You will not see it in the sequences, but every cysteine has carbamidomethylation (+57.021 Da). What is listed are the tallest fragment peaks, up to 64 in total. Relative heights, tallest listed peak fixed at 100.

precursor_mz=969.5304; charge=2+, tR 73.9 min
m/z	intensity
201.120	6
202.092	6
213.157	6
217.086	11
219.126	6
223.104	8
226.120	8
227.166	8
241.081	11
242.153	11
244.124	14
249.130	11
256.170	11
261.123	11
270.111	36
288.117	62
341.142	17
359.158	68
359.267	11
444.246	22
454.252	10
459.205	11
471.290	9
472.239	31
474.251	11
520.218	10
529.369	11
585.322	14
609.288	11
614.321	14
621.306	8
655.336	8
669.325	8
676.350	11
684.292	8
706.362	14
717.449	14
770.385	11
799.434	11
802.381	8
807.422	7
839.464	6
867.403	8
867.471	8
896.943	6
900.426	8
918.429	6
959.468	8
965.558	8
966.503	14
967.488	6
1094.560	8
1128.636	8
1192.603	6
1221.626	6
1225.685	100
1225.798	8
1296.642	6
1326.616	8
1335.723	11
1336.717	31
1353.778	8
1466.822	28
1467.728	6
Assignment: DTAAILQPYFTSTGLVIK (0.99)
Formula: C90H144N20O27; Measured neutral mass: 1937.046 Da
Annotation:
359.267: y3 +VIK
529.369: y5 +GL
717.449: y7 +ST
965.558: y9 +FT
1128.636: y10 +Y
1225.685: y11 +P
1466.822: y13 +LQ
217.086: b2 +DT
288.117: b3 +A
359.158: b4 +A
472.239: b5 +I
585.322: b6 +L
1221.626: b11
1335.723: y12-H2O
1336.717: y12-NH3
270.111: b3-H2O
341.142: b4-H2O
444.246: a5
226.120: int QP
261.123: int PY

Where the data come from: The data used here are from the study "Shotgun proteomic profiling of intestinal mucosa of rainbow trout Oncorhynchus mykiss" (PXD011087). Material from Oncorhynchus mykiss was analysed. Enzymatic digestion was performed using trypsin. What were the spectra measured on? TripleTOF 5600.